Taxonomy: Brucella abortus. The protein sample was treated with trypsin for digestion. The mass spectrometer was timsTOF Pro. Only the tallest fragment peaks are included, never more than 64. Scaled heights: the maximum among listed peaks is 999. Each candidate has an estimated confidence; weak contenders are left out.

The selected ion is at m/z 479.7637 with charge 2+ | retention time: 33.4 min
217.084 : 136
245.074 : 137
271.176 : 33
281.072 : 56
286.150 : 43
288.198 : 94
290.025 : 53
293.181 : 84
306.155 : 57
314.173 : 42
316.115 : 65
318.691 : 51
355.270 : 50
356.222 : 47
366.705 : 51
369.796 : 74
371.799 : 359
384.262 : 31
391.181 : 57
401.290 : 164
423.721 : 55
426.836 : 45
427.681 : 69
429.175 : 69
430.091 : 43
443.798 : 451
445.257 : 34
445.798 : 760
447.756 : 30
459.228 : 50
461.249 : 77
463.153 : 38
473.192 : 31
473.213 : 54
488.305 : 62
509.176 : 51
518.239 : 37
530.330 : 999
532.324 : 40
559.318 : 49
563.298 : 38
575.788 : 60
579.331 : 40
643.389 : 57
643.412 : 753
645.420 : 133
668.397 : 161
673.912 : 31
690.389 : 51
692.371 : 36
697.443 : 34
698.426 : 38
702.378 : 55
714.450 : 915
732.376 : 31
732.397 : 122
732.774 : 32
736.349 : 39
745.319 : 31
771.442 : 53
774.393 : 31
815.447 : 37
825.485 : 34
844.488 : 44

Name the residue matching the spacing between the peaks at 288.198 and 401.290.
Peak-to-peak difference 113.092; matches leucine or isoleucine (L/I), residue mass 113.084.

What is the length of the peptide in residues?
8 residues long.

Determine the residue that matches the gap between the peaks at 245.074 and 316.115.
A gap of 71.041 fits alanine (A), residue mass 71.037.

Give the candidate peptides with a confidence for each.
#1 DEAIEILR | confident

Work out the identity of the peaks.
217.084	a_2
245.074	b_2
271.176	y_2-NH3
288.198	y_2
314.173	int EAI
316.115	b_3
384.262	y_3-NH3
401.290	y_3
530.330	y_4
643.412	y_5
714.450	y_6
825.485	y_7-H2O